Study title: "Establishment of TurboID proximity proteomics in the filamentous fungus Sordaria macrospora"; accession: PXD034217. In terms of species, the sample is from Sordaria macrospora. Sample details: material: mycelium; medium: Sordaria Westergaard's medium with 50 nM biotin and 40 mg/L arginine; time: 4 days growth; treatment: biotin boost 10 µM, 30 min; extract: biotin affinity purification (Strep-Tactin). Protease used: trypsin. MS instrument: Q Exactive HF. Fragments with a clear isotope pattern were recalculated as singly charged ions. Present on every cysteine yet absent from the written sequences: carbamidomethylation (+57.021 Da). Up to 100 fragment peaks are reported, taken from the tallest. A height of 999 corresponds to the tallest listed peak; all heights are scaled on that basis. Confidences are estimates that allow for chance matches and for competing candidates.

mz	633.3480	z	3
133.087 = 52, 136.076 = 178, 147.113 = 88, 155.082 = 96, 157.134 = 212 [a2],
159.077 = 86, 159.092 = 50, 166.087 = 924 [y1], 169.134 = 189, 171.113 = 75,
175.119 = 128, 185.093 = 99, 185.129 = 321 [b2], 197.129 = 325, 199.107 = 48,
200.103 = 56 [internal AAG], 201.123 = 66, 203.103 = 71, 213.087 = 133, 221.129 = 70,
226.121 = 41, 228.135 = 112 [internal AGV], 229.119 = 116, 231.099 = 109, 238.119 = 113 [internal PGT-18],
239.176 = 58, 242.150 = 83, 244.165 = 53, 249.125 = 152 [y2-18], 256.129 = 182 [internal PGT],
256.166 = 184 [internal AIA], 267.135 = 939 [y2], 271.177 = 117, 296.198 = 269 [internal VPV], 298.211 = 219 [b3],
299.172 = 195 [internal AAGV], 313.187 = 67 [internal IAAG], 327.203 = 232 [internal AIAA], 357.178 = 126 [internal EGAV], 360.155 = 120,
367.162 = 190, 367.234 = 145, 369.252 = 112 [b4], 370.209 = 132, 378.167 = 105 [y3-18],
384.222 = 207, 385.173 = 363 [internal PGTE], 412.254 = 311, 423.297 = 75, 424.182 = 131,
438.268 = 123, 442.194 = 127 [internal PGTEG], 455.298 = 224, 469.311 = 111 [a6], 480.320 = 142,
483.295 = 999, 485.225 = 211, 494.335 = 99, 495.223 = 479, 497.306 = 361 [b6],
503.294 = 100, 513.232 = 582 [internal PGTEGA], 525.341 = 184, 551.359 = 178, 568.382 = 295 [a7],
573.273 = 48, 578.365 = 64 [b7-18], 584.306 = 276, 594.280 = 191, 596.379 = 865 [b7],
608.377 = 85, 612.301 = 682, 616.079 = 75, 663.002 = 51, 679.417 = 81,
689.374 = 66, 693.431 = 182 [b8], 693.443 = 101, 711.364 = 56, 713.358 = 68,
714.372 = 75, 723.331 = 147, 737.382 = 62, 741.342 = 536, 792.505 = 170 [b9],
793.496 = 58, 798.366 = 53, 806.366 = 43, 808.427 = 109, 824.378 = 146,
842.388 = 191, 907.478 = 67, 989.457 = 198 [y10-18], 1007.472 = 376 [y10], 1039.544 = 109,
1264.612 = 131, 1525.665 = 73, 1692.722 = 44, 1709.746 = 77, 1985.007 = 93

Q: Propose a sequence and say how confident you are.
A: LAIAAGVPVVPGTEGAVETF 99%

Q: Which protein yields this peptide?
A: Pyruvate carboxylase (SMACR_05967, A0A8S8ZUM7), residues 145 to 164.

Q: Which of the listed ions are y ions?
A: y1, y2 and y10.

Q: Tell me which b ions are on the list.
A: b2, b3, b4, b6, b7, b8 and b9.

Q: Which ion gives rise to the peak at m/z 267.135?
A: Peak at m/z 267.135, assigned y2: the last 2 residues (TF), charge 1+.